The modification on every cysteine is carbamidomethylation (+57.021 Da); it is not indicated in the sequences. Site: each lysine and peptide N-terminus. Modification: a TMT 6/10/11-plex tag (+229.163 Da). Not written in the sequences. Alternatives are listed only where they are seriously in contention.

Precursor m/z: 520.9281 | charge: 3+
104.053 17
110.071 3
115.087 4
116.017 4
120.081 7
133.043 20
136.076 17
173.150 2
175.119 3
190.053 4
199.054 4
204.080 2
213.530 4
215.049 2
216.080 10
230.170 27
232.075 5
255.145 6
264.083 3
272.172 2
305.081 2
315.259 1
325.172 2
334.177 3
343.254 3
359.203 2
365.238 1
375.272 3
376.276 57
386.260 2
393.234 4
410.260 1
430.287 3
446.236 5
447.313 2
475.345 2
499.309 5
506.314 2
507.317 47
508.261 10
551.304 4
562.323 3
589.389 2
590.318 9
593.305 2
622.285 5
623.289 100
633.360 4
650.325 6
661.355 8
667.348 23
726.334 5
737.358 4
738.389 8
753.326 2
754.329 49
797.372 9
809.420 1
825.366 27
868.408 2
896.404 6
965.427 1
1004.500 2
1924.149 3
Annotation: y1 +R = 175.12 | y2 +P = 272.17 | y3 +S = 359.20 | y4 +S = 446.24 | y5 +F = 593.31 | y6 +G = 650.33 | y7 +S = 737.36 | b1 +L = 343.25 | b2 +S = 430.29 | b3 +C = 590.32 | b4 +A = 661.36 | y2-NH3 = 255.15 | a1 = 315.26 | a3 = 562.32 | a4 = 633.36 | F immonium = 120.08 | C(cam) immonium = 133.04 | Y immonium = 136.08 | whole tag = 230.17
Ranking:
1. LSCAYSGFSSPR - probable, 90%
Molecular formula: C65[13C]4H106N17[15N]O21S | Monoisotopic mass: 1559.7605 Da | Precursor mass error: +1.2 ppm | Intensity explained: 22% | Bond coverage: 11 of 11 | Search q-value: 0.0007 | Protein match: Junctional adhesion molecule A (F11R, Q9Y624) | Residues: 48-59 | Species: Homo sapiens | Precursor neutral mass: 1559.762 Da | Residues whose order the peaks leave open: none

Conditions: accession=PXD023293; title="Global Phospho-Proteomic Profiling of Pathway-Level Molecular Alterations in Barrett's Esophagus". Sample from Homo sapiens. Enzymatic digestion was performed using trypsin. Instrument: Q Exactive HF-X. Multiply charged fragments may be listed at their singly charged m/z, since the data were charge-deconvoluted.